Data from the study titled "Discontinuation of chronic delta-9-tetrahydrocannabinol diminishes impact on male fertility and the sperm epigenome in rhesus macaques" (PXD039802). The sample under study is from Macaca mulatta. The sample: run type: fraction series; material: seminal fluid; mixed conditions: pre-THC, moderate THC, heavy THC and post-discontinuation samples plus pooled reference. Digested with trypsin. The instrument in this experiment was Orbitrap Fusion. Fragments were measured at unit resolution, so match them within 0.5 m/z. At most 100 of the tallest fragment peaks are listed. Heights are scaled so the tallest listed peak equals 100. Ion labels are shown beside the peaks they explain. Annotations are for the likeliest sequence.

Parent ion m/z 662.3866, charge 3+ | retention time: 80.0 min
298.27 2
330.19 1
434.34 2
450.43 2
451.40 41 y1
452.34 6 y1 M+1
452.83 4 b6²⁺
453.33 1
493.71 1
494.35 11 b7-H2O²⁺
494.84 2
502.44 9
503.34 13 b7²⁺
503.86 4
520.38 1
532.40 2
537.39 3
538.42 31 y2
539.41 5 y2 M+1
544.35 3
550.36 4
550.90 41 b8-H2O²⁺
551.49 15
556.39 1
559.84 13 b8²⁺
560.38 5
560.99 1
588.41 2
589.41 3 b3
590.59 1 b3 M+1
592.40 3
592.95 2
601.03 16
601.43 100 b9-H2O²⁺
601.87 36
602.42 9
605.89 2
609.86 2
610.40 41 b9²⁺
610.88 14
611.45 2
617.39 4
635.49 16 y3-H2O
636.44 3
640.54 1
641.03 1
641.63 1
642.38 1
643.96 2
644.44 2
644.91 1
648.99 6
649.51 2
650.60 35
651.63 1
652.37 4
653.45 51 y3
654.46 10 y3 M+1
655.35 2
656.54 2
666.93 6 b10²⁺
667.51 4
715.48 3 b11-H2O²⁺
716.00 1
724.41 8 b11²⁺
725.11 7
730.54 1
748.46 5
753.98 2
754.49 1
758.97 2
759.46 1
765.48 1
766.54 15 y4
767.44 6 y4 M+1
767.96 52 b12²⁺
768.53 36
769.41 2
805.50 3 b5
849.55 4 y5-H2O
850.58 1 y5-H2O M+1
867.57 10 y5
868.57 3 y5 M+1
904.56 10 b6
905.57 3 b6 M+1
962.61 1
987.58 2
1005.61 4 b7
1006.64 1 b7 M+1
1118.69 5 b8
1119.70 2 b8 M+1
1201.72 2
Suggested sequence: [+304.2071]-GQVSEVTLTLDSK[+304.2071] - 99%
Chemical formula: C74[13C]14H151N17[15N]4O29; Theoretical neutral mass: 1984.1338 Da; Precursor mass error: +2.1 ppm; Share of listed intensity explained: 65%; Bond coverage: 9 of 12; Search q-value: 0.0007; Termini: one end was not made by the enzyme; Residues whose order the peaks leave open: G1-V3, S4-E5